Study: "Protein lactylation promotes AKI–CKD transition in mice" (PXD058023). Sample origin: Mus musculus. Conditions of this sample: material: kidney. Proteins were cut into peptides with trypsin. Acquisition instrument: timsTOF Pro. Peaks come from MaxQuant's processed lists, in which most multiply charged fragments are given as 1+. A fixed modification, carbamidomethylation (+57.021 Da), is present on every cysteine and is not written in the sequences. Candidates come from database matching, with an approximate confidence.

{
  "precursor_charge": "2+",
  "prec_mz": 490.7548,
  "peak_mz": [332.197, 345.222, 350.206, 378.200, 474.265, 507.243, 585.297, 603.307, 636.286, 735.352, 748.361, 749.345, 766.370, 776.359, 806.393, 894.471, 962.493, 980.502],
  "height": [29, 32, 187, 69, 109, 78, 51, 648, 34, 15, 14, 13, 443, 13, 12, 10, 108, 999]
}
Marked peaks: 980.502 = precursor; 603.307 = y5; 766.370 = y6; 350.206 = a2; 474.265 = y4; 507.243 = b3; 378.200 = b2; 585.297 = y5-H2O; 636.286 = b4; 345.222 = y3; 735.352 = b5; 748.361 = y6-H2O; 749.345 = y6-NH3; 806.393 = b6
Peptide candidates:
1. K[hydroxyisobutyryl]YEEVAR (prob. 90%)
Calculated monoisotopic mass: 979.4975 Da | Share of listed intensity explained: 94% | Bonds covered: 6 of 6 | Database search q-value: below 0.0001 | Measured neutral mass: 979.495 Da